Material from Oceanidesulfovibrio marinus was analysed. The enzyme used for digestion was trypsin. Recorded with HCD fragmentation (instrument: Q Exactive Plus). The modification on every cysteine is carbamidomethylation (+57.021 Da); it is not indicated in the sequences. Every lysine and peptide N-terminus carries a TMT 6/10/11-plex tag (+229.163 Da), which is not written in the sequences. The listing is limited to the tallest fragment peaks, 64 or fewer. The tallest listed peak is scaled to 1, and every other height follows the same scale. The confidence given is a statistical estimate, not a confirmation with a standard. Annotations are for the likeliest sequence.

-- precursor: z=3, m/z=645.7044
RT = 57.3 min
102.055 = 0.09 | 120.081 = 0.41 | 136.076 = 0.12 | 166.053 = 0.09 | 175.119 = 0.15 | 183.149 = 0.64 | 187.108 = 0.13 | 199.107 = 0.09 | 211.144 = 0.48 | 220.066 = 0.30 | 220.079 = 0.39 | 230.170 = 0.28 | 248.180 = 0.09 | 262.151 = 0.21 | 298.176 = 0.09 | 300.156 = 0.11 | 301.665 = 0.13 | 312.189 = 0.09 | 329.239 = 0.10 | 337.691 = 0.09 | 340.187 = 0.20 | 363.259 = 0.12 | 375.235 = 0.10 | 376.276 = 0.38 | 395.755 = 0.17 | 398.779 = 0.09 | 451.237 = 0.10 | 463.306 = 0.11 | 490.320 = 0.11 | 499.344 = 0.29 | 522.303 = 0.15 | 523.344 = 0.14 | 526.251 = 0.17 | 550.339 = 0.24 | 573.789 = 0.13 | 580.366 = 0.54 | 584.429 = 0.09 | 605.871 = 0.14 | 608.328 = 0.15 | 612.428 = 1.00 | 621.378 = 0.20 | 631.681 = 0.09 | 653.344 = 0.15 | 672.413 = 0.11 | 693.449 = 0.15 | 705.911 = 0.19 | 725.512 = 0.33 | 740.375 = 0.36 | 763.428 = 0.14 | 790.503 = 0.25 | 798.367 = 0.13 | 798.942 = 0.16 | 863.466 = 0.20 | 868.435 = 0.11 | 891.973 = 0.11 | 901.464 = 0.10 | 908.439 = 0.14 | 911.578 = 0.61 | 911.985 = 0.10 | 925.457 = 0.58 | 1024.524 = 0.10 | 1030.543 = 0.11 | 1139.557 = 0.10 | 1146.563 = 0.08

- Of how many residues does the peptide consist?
  It has 16 residues.

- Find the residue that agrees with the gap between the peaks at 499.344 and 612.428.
  The gap amounts to 113.084; the matching residue is leucine or isoleucine (L/I) at residue mass 113.084.

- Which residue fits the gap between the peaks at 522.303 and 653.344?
  Delta = 131.041; match: methionine (M) (residue mass 131.040).

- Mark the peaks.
  175.12 -> y1+, 262.15 -> y2+, 375.24 -> y3+, 522.30 -> y4+, 653.34 -> y5+, 740.38 -> y6+, 868.44 -> y7+, 925.46 -> y8+, 1024.52 -> y9+, 1139.56 -> y10+, 329.24 -> b1+, 499.34 -> b3+, 612.43 -> b4+, 725.51 -> b5+, 911.58 -> b7+, 584.43 -> a4+, 300.16 -> internal LAD, 120.08 -> immonium F, 230.17 -> cleaved tag

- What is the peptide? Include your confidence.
  VGLILADVGQSMFLSR
Estimated probability: 0.99